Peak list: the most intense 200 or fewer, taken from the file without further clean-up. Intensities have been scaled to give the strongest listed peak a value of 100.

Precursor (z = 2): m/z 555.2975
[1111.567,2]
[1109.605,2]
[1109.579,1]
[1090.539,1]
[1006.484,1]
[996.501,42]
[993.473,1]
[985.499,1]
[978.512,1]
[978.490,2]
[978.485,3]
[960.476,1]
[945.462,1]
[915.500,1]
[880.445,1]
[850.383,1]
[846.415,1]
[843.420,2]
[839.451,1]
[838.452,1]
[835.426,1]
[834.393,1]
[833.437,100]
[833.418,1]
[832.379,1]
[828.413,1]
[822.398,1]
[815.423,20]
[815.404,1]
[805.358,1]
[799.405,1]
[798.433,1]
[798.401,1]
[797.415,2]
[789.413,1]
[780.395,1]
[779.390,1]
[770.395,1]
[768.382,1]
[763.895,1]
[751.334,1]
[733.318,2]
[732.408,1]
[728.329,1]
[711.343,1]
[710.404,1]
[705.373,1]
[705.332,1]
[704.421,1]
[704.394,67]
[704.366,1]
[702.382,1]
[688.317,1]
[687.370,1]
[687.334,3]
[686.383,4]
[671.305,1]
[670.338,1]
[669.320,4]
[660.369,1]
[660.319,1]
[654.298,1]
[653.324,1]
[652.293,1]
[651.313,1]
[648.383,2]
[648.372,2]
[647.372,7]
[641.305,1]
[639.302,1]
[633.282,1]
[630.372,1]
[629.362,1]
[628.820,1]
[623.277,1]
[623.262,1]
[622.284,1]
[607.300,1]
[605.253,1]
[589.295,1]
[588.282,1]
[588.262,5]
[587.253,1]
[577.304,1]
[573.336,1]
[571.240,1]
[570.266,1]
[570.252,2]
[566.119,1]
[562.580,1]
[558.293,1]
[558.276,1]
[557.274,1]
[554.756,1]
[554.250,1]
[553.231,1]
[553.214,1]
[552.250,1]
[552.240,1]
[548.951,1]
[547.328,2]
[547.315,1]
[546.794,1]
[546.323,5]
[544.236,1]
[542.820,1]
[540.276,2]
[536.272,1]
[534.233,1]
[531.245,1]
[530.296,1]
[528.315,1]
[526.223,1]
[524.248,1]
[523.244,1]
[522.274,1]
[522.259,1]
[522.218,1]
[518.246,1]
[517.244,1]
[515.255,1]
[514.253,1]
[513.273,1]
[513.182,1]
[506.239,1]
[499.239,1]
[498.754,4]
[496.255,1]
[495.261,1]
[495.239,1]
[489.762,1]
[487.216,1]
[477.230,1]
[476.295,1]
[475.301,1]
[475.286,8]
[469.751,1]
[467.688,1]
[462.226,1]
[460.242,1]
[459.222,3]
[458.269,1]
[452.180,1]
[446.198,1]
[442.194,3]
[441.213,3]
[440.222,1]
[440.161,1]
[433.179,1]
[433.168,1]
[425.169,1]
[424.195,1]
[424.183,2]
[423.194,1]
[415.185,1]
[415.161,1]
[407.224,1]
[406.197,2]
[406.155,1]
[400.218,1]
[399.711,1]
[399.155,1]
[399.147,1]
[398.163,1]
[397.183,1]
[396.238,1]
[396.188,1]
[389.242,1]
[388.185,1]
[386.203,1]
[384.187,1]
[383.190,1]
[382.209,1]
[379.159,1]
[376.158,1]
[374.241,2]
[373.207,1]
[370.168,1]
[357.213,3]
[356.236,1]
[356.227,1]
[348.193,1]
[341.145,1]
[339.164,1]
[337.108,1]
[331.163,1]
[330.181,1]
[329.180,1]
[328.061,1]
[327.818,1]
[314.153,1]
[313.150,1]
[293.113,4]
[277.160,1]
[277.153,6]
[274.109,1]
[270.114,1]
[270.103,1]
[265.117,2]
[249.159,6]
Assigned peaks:
* 374.24 = y3
* 475.29 = y4
* 546.32 = y5
* 647.37 = y6
* 704.39 = y7
* 833.44 = y8
* 996.50 = y9
* 498.75 = y9(2+)
* 277.15 = b2
* 406.20 = b3
* 356.23 = y3-18
* 357.21 = y3-17
* 528.32 = y5-18
* 629.36 = y6-18
* 686.38 = y7-18
* 687.37 = y7-17
* 815.42 = y8-18
* 978.49 = y9-18
* 388.19 = b3-18
* 945.46 = b9-18
* 249.16 = a2
* 1109.58 = precursor
* 265.12 = int(YE-28)
* 293.11 = int(YE)
* 329.18 = int(TQV)
* 331.16 = int(GTAT)
* 400.22 = int(ATQV)
* 330.18 = int(TQV) iso1
* 547.33 = y5 iso1
* 648.37 = y6 iso1
Best match: IYEGTATQVK (confidence 99%)
Formula: C49H80N12O17; Mass error: +3.6 ppm; Bond coverage: 7 of 9; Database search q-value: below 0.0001; Precursor neutral mass: 1108.580 Da; Order taken from the database: Q8-K10

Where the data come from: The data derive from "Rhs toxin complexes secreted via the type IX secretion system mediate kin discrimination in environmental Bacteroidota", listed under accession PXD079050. Taxon: Chryseobacterium nematophagum. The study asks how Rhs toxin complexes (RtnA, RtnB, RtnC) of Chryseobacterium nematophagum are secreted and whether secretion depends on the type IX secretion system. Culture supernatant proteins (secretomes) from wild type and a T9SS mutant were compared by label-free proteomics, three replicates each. Sample details: material: culture supernatant (secreted proteins); genotype: wild type; time: overnight culture; extract: TCA precipitation. Proteolysis: trypsin. The instrument used was timsTOF HT.